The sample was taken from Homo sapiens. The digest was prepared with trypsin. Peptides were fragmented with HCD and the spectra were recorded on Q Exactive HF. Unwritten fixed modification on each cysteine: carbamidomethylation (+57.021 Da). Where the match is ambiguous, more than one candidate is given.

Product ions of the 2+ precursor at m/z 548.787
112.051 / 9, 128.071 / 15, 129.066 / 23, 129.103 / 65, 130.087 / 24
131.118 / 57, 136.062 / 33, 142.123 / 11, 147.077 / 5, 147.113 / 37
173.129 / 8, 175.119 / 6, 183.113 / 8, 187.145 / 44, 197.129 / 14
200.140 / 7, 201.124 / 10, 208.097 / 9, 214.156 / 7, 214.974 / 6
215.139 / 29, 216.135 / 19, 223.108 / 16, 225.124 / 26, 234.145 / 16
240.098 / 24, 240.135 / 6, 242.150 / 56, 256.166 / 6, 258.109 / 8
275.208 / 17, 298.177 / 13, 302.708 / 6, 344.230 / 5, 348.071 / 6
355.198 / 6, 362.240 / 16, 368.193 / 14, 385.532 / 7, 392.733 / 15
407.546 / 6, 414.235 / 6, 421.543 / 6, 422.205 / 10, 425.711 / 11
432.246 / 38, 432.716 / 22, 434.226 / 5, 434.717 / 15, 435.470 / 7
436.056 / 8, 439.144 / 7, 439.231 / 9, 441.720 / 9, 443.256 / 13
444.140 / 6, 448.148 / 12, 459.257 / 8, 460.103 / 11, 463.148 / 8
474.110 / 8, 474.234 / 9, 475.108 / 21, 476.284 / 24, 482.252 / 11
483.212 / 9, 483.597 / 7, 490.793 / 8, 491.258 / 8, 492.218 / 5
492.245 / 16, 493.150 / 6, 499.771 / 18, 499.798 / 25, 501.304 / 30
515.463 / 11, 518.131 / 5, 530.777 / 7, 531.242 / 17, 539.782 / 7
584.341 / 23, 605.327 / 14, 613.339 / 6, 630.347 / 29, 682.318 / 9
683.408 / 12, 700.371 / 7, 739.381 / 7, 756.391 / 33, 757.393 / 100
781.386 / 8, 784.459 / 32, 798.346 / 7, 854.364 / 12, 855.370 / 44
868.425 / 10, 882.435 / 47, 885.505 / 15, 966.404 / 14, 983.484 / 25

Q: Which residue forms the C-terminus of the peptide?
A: The residue is lysine (K).

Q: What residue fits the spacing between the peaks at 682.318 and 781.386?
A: Subtraction gives 99.068, which matches the residue mass of valine (V) (99.068).

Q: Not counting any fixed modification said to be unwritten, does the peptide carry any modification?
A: Yes. Mods: phosphorylation on T5.

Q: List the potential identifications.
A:
  ITTVT(ph)PEKK - very strong, 99%

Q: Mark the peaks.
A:
  129.103 y1-H2O
  130.087 y1-NH3
  147.113 y1
  187.145 a2
  197.129 b2-H2O
  215.139 b2
  242.150 y4-H2O 2+
  275.208 y2
  298.177 b3-H2O
  355.198 int. PEK
  392.733 y7-H3PO4 2+
  432.716 y7-H2O 2+
  441.720 y7 2+
  443.256 y8-H3PO4 2+
  492.245 y8 2+
  499.798 parent-H3PO4 2+
  501.304 y4
  539.782 parent-H2O 2+
  584.341 y5-H3PO4
  682.318 y5
  683.408 y6-H3PO4
  781.386 y6
  784.459 y7-H3PO4
  882.435 y7
  885.505 y8-H3PO4
  983.484 y8

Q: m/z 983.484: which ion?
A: m/z 983.484: y8, the last 8 residues (TTVTPEKK), charge 1+.